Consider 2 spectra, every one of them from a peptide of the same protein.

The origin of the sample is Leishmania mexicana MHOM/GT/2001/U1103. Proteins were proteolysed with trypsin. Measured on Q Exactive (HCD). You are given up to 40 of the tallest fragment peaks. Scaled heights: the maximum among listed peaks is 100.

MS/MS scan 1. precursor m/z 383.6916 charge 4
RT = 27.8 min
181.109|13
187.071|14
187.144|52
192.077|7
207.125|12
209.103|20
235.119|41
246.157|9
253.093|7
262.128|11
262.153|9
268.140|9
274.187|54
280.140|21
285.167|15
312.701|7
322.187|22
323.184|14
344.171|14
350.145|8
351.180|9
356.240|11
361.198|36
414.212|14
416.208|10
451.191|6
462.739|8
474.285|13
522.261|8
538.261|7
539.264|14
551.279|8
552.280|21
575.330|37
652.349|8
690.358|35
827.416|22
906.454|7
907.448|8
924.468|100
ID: DAAAAAHPHDTIWR [confident, 99%]
Annotated peaks: 181.109 (int AH-CO), 187.071 (b2), 207.125 (int HP-CO), 209.103 (int AH), 235.119 (int HP), 253.093 (int HD), 280.140 (int AAH), 344.171 (y2-NH3), 350.145 (int PHD), 351.180 (int AAAH), 361.198 (y2), 414.212 (y6^2), 451.191 (int PHDT), 462.739 (y7^2), 474.285 (y3), 522.261 (y8-H2O^2), 575.330 (y4), 690.358 (y5), 827.416 (y6), 906.454 (y7-H2O), 907.448 (y7-NH3), 924.468 (y7)

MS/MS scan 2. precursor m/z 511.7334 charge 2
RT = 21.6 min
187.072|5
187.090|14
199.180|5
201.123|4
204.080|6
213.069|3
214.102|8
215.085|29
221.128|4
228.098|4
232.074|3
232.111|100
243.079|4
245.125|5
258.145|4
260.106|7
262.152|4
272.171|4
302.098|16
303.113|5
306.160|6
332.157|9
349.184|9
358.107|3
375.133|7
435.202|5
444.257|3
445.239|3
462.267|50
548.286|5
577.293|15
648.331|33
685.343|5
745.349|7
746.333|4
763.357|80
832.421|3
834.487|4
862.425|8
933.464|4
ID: C(cam)VDADLSSR [confident, 99%]
Annotated peaks: 187.072 (int DA), 201.123 (int LS), 232.111 (a2), 245.125 (y2-NH3), 260.106 (b2), 262.152 (y2), 302.098 (int DAD), 332.157 (y3-NH3), 349.184 (y3), 375.133 (b3), 444.257 (y4-H2O), 445.239 (y4-NH3), 462.267 (y4), 577.293 (y5), 648.331 (y6), 745.349 (y7-H2O), 746.333 (y7-NH3), 763.357 (y7), 862.425 (y8)

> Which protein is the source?
MIF4G domain-containing protein (LMXM_36_6060, E9AU41).

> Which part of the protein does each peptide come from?
DAAAAAHPHDTIWR (294-307), CVDADLSSR (526-534).

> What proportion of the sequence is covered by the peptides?
The protein has 765 residues and they cover 23 of them (3%).